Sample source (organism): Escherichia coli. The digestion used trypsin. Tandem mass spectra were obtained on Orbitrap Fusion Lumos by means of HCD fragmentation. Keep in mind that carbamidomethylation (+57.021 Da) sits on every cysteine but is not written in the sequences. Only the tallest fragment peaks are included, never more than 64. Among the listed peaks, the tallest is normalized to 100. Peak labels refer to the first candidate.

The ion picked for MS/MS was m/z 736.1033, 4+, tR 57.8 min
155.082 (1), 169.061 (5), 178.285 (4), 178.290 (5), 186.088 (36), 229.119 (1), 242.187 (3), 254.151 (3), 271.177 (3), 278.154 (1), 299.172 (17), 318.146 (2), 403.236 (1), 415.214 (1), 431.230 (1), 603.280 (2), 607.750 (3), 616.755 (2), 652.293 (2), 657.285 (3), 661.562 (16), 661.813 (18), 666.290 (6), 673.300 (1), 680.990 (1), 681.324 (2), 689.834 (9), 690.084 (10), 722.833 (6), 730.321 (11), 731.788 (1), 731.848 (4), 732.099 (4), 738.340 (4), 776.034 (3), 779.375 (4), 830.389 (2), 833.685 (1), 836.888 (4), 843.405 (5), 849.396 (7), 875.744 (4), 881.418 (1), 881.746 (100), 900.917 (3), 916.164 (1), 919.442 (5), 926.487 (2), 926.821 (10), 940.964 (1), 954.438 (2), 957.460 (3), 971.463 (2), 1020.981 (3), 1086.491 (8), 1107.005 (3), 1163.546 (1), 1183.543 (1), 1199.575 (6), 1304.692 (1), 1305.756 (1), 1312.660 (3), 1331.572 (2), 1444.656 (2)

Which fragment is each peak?
278.154 y2 +MK
415.214 y3 +H
673.300 y5 +EE
730.321 y6 +G
843.405 y7 +L
971.463 y8 +Q
1086.491 y9 +D
1199.575 y10 +L
1312.660 y11 +I
940.964 y17^2
1020.981 y18^2 +C
680.990 y18^3
1107.005 y20^2 +GN[Deamidated]
738.340 y20^3
1163.546 y21^2 +L
776.034 y21^3
830.389 y22^3 +Y
849.396 y23^3 +G
881.746 y24^3 +P
661.562 y24^4
919.442 y25^3 +L
689.834 y25^4
957.460 y26^3 +N
186.088 b2 +AN
299.172 b3 +L
954.438 y8-17
169.061 b2-17
271.177 a3
731.848 parent-17^4
155.082 PG internal
229.119 LD internal
318.146 PGY internal
431.230 LPGY internal
603.280 PGYLGN[Deamidated] internal
661.813 y24^4 M+1
681.324 y18^3 M+1
690.084 y25^4 M+1
732.099 parent-17^4 M+1

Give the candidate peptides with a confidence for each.
ANLPGYLGN[Deamidated]CHSSGTVILDQLGEEHMK, 95%